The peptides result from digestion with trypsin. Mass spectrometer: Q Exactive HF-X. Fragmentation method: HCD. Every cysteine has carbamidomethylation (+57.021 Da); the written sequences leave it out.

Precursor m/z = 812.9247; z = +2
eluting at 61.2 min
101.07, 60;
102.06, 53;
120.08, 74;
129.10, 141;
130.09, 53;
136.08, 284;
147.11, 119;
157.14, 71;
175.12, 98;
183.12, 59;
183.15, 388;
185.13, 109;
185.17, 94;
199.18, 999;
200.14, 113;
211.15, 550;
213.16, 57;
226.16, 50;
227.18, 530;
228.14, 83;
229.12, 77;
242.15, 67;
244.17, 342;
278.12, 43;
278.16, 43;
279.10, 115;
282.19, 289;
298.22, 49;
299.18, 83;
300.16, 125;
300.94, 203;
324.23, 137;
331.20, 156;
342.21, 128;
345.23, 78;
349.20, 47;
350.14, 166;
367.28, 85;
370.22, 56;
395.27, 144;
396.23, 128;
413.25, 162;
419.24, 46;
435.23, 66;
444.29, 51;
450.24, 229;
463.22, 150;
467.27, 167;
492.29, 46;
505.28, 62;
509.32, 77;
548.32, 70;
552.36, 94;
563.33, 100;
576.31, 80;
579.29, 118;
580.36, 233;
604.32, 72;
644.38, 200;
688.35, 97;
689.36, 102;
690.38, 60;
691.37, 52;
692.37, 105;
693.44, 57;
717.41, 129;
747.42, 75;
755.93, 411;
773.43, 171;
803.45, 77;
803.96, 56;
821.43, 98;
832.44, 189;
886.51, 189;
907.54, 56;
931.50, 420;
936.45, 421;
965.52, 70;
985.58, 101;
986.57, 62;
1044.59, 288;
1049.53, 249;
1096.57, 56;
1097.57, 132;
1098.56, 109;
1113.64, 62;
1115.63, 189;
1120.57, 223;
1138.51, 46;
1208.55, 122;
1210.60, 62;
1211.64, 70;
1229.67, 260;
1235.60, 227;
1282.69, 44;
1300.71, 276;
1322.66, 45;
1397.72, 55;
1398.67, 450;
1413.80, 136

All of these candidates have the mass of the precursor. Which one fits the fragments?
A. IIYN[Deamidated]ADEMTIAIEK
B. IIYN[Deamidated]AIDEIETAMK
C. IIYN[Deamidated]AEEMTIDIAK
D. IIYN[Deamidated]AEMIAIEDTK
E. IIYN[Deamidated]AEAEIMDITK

Answer: B, IIYN[Deamidated]AIDEIETAMK.

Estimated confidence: 99%
Explained peaks: y1 +K (147.11), y2 +M (278.16), y3 +A (349.20), y4 +T (450.24), y5 +E (579.29), y6 +I (692.37), y7 +E (821.43), y8 +D (936.45), y9 +I (1049.53), y10 +A (1120.57), y11 +N[Deamidated] (1235.60), y12 +Y (1398.67), b2 +II (227.18), b4 +YN[Deamidated] (505.28), b5 +A (576.31), y1-H2O (129.10), y1-NH3 (130.09), a2 (199.18), N[Deamidated]AI internal (300.16), YN[Deamidated]A internal (350.14), IYN[Deamidated]A internal (463.22), immonium E (102.06), immonium Y (136.08)